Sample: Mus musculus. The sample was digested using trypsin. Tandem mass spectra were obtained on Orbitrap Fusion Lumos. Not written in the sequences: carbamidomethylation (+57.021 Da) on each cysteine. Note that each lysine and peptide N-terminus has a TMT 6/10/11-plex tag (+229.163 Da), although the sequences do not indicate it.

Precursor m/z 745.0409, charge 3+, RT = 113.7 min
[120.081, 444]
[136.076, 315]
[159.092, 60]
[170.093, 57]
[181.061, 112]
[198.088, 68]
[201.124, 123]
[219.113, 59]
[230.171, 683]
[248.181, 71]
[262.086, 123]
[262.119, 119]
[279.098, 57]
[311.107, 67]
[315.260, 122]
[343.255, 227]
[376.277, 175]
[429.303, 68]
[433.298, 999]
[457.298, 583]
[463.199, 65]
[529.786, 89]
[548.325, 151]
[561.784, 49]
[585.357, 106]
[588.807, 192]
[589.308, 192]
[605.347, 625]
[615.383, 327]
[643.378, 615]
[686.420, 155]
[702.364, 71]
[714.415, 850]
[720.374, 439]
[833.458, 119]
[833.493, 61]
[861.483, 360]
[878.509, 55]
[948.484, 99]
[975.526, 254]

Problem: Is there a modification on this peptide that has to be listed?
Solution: The answer is yes: oxidation on M7.

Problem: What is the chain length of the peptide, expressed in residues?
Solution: 15 residues long.

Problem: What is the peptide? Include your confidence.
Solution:
1) LNWAFNM[+15.9949]YDLDGDGK, probability 99%

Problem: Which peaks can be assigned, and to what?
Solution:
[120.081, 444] [immonium F]
[136.076, 315] [immonium Y]
[159.092, 60] [immonium W]
[170.093, 57] [?]
[181.061, 112] [?]
[198.088, 68] [?]
[201.124, 123] [?]
[219.113, 59] [internal AF]
[230.171, 683] [cleaved tag]
[248.181, 71] [?]
[262.086, 123] [internal NM[+15.9949]]
[262.119, 119] [internal FN]
[279.098, 57] [internal YD]
[311.107, 67] [internal M[+15.9949]Y]
[315.260, 122] [a1]
[343.255, 227] [b1]
[376.277, 175] [y1]
[429.303, 68] [a2]
[433.298, 999] [y2]
[457.298, 583] [b2]
[463.199, 65] [?]
[529.786, 89] [?]
[548.325, 151] [y3]
[561.784, 49] [?]
[585.357, 106] [?]
[588.807, 192] [?]
[589.308, 192] [?]
[605.347, 625] [y4]
[615.383, 327] [a3]
[643.378, 615] [b3]
[686.420, 155] [a4]
[702.364, 71] [y5-H2O]
[714.415, 850] [b4]
[720.374, 439] [y5]
[833.458, 119] [y6]
[833.493, 61] [a5]
[861.483, 360] [b5]
[878.509, 55] [?]
[948.484, 99] [y7]
[975.526, 254] [b6]

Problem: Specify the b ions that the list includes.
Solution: b1, b2, b3, b4, b5 and b6.

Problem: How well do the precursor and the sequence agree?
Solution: From the calculated m/z, 745.0382, an error of +3.7 ppm follows.